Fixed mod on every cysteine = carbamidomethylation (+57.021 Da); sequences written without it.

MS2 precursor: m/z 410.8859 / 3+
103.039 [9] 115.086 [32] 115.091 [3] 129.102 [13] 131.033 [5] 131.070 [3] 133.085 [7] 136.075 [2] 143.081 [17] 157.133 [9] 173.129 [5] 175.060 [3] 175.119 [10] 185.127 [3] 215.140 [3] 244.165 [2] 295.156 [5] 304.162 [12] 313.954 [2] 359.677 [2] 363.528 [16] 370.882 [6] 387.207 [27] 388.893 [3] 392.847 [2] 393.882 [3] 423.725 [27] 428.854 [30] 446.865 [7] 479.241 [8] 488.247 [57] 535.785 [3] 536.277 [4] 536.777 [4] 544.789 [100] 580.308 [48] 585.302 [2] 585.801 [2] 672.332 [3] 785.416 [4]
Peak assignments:
| m/z | ion |
|---|---|
| 175.119 | y(1) |
| 304.162 | y(2) |
| 295.156 | y(4)^2+ |
| 359.677 | y(5)^2+ |
| 423.725 | y(6)^2+ |
| 488.247 | y(7)^2+ |
| 544.789 | y(8)^2+ |
| 363.528 | y(8)^3+ |
| 580.308 | y(9)^2+ |
| 387.207 | y(9)^3+ |
| 143.081 | b(2) |
| 479.241 | y(7)-18^2+ |
| 535.785 | y(8)-18^2+ |
| 536.277 | y(8)-17^2+ |
| 115.086 | a(2) |
| 157.133 | internal-AL-28 |
| 185.127 | internal-AL |
| 536.777 | y(8)-17^2+ 13C |
Shortlist:
1) AALEKEREER - more likely than not
2) AALQ[+0.9840]KEREER - less likely

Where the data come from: The origin of the sample is Homo sapiens. Sample conditions: strain: K562; material: cytoplasmic fraction; extract: total protein; method: nanoLC-MS/MS Q Exactive Plus, data-dependent. Fragmentation was carried out by HCD.